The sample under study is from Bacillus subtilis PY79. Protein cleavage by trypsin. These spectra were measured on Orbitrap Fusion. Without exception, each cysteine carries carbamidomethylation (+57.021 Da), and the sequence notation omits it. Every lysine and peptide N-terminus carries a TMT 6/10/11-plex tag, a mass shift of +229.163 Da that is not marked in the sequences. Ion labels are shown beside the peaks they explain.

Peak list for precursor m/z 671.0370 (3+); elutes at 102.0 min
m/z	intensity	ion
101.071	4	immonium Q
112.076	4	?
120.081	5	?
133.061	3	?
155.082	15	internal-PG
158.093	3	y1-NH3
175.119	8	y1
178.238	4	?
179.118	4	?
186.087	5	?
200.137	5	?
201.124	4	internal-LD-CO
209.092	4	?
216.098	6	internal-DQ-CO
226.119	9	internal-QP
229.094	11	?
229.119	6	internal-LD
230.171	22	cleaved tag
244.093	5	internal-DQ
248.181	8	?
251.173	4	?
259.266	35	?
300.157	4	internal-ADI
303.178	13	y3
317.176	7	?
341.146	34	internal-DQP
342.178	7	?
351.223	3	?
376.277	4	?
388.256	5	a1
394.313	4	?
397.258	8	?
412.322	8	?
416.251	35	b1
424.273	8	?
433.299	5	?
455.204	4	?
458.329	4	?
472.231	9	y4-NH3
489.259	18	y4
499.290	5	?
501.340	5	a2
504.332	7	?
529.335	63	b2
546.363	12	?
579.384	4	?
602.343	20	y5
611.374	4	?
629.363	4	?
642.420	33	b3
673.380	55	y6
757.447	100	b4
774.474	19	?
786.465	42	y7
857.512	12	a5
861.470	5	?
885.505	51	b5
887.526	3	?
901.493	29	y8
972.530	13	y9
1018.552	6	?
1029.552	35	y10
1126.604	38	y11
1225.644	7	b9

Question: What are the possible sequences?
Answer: WILDQPGADIALWGAR, 0.99

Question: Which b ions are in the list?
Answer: b1, b2, b3, b4, b5 and b9.

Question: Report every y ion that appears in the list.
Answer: y1, y3, y4, y5, y6, y7, y8, y9, y10 and y11.

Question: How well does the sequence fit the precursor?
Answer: With a calculated m/z of 671.0369, the error comes to +0.1 ppm.

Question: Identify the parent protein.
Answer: Aldo-keto reductase YhdN (yhdN, P80874), residues 267 to 282.